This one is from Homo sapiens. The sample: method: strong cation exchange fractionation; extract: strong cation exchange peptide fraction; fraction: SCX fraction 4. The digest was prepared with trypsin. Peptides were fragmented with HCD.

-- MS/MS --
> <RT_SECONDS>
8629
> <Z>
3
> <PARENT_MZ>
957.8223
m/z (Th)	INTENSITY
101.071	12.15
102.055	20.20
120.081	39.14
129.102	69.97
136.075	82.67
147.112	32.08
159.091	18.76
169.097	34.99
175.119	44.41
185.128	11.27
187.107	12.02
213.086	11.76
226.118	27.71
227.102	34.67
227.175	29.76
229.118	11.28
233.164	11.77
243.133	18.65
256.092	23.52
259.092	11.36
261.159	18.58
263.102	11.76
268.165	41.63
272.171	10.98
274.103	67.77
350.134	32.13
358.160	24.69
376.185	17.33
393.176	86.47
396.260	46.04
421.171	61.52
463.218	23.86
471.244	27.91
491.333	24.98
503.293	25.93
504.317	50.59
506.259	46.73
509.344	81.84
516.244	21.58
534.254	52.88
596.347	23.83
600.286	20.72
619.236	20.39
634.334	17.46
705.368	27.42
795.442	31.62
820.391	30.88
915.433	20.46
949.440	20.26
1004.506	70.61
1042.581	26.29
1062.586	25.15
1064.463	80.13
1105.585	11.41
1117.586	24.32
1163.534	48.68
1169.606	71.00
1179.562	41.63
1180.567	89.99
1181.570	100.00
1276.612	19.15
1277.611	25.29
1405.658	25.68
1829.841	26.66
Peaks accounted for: y1+ 175.119, y4+ 503.293, y5+ 634.334, y6+ 705.368, y7+ 820.391, y8+ 949.440, y9+ 1064.463, y10+ 1163.534, y11+ 1276.612, y12+ 1405.658, y16++ 915.433, y21++ 1169.606, b3+ 274.103, b4+ 421.171, b5+ 534.254, b10+ 1042.581, b3-H2O+ 256.092, b5-H2O+ 516.244, a4+ 393.176, a5+ 506.259, internal-PAV 268.165, internal-SDF 350.134, internal-DFL 376.185, internal-PAVK 396.260, internal-SDFL 463.218, internal-PAVKI 509.344, imm(Q) 101.071, imm(E) 102.055, imm(F) 120.081, y11+ M+1 1277.611
Ranking:
  ASDFLPAVKIPQQAELVDEDAMSQIR, probability 0.99
Monoisotopic mass: 2870.4484 Da | Precursor error: -1.2 ppm | Cleavages seen: 14 of 25 | Source protein: Katanin p80 WD40 repeat-containing subunit B1 (KATNB1, Q9BVA0) | Position in protein: 467-492 | Stretches of unproven order: A1-D3, P6-I10, P11-A14, S23-I25